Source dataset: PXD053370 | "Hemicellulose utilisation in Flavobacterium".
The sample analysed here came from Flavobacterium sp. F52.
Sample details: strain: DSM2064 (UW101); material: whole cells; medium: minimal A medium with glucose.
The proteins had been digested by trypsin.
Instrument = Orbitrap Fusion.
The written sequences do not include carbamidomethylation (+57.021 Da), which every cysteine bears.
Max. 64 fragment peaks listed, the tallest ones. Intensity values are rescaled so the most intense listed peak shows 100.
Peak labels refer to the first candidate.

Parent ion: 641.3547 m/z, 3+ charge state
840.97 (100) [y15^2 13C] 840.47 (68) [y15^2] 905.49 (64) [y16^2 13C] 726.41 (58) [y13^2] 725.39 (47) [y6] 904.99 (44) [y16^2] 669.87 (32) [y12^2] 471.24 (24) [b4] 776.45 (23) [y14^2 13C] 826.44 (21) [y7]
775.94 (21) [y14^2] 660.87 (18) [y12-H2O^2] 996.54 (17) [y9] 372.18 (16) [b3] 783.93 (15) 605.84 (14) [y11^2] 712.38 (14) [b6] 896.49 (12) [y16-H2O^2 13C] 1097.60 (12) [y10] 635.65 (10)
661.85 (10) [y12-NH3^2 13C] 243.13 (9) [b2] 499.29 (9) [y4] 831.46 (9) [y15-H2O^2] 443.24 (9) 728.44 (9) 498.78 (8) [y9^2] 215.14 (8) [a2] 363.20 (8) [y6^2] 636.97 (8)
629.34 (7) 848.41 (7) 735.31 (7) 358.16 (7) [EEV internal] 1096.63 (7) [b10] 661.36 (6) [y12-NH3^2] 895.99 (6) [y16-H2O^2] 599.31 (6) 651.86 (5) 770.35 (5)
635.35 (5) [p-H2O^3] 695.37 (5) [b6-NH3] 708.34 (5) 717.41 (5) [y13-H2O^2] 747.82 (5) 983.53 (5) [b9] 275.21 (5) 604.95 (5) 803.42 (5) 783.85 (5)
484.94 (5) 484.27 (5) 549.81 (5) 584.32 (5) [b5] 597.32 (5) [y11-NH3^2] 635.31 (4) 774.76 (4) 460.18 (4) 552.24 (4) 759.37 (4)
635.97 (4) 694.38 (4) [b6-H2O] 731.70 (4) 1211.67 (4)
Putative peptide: IEEVIQLTGLTPESHKK
Estimated probability: 0.99
Share of listed intensity explained: 81%
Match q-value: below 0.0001
Measured neutral mass: 1921.042 Da
Stretches of unproven order: P12-E13, S14-K17